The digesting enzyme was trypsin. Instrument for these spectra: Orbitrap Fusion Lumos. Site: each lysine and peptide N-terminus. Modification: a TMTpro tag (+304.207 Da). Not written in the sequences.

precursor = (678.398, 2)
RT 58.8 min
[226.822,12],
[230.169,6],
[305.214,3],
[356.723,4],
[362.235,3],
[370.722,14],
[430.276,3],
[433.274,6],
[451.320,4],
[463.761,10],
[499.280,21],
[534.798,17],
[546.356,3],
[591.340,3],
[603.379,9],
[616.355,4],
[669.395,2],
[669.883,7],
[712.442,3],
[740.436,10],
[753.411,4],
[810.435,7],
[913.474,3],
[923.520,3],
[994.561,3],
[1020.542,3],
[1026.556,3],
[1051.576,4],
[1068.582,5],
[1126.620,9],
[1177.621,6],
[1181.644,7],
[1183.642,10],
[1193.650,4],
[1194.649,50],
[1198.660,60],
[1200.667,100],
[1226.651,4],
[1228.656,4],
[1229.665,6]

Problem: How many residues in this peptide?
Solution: Peptide length = 10 residues.

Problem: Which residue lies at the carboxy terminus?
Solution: Arginine, R.

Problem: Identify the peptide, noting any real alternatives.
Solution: GALGHWAAIR
Probability correct: 99%

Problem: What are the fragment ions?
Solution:
- b7^2+, 499.280
- b8^2+, 534.798
- b5^2+, 370.722
- b6^2+, 463.761
- b5, 740.436
- b4, 603.379
- precursor-NH3^2+, 669.883
- y7, 810.435
- b2, 433.274
- b8, 1068.582
- y6, 753.411
- y5, 616.355
- b9^2+, 591.340
- y9, 994.561
- y8, 923.520
- b3, 546.356
- a5, 712.442
- cleaved tag, 305.214
- b1, 362.235
- y4, 430.276
- precursor-H2O^2+, 669.395

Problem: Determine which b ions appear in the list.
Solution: b1, b2, b3, b4, b5, b6, b7, b8 and b9.